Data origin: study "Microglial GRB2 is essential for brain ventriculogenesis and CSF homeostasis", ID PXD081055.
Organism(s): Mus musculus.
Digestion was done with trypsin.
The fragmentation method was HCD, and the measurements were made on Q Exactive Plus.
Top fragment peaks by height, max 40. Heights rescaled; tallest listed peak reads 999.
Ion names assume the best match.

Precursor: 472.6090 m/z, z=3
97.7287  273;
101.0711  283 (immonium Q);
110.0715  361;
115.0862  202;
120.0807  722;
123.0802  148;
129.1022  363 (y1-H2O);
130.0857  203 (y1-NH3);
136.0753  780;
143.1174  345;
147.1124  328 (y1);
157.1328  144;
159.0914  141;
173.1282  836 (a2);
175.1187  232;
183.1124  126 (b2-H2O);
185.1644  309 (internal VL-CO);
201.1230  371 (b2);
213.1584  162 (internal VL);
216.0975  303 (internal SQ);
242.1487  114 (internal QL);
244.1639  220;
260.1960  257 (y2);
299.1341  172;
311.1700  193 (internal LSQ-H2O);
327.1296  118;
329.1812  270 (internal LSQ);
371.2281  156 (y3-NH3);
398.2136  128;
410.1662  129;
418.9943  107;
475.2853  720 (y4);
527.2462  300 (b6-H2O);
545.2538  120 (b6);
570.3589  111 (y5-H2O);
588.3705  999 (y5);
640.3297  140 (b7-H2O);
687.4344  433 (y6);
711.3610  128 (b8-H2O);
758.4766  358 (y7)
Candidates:
- TVESGALAVLSQLK 99%
Monoisotopic mass: 1414.8031 Da
Explained intensity: 64%
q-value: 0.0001
From protein: Immunoglobulin superfamily containing leucine-rich repeat protein 2 (Islr2, Q5RKR3)
Residues: 89-102
Protein's organism: Mus musculus
Order taken from the database: T1-V2, E3-A6, S11-Q12